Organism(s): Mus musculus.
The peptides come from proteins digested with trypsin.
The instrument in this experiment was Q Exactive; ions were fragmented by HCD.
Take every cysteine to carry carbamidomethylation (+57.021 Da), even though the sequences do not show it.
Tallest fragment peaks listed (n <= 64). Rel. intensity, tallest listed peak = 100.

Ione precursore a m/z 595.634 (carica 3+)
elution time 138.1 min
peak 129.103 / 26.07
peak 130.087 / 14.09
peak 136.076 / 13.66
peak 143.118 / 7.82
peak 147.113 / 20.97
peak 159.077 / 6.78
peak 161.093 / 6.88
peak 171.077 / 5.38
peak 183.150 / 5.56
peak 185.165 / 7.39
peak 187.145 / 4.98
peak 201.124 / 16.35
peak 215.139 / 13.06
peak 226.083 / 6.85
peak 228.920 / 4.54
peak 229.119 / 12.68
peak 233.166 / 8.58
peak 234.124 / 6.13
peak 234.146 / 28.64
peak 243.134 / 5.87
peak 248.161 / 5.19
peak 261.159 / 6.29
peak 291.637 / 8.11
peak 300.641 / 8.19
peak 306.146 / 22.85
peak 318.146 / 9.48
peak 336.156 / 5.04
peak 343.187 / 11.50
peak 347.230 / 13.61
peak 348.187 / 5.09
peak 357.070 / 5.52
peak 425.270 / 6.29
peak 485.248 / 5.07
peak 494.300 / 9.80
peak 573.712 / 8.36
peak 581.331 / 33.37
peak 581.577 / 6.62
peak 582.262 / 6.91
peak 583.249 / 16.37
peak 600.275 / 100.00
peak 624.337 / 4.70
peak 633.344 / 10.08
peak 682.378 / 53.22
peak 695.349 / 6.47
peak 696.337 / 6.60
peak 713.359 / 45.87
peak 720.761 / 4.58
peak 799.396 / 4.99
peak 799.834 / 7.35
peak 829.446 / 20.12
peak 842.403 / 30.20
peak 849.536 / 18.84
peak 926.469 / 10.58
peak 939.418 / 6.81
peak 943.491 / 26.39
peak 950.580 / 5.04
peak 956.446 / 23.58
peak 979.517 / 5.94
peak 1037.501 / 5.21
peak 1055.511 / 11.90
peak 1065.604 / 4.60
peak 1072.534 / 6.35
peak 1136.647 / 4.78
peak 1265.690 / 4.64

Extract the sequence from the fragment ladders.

Precursor (3+) at m/z 595.634: neutral mass 1783.880 Da.

The y ladder begins at 19.018 (water plus a proton) and is read from the C-terminus:
y1 147.113: +128.095 = K
y2 234.146: +87.033 = S
y3 347.230: +113.084 = L/I
y4 494.300: +147.070 = F
y5 581.331: +87.031 = S
y6 682.378: +101.047 = T
y7 829.446: +147.068 = F
y8 943.491: +114.045 = N
y9 1072.534: +129.043 = a mass that would fit E
MH+ - last y ion: 712.35 = unidentified residues

With a proton (1.007) as the starting point, the b ladder from the N-terminus reads:
b ion 485.248: +484.241 = unidentified residues
b ion 600.275: +115.027 = D
b ion 713.359: +113.084 = L/I
b ion 842.403: +129.044 = a mass that would fit E
b ion 956.446: +114.043 = N

These singly charged ions give only part of the sequence: <484.241>DL<129.044>NFTSFLSK. Read L as L or I.

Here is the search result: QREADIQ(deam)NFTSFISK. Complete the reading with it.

QREA accounts for the 484.241 gap (calc. 484.239).
Q(deam) accounts for the 129.044 gap (calc. 129.043).
Its calculated mass is 1783.874 Da, and the precursor gives 1783.880.

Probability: 99%
Annotated peaks:
ion	m/z
b5	600.275
y6	682.378
b6	713.359
y5	581.331
b7	842.403
y2	234.146
y8	943.491
y1-H2O	129.103
b8	956.446
y1	147.113
y7	829.446
b5-NH3	583.249
IS internal	201.124
y1-NH3	130.087
y3	347.230
IQ(deam)-CO internal	215.139
DI internal	229.119
y9-NH3	1055.511
y8-NH3	926.469
y4	494.300
FTS-H2O internal	318.146
FI-CO internal	233.166
b5++	300.641
b5-H2O++	291.637
b5-H2O	582.262
b8-NH3	939.418
b6-NH3	696.337
b6-H2O	695.349
y9	1072.534
FI internal	261.159
b4-H2O++	234.124
IQ(deam) internal	243.134
b4	485.248
FTS internal	336.156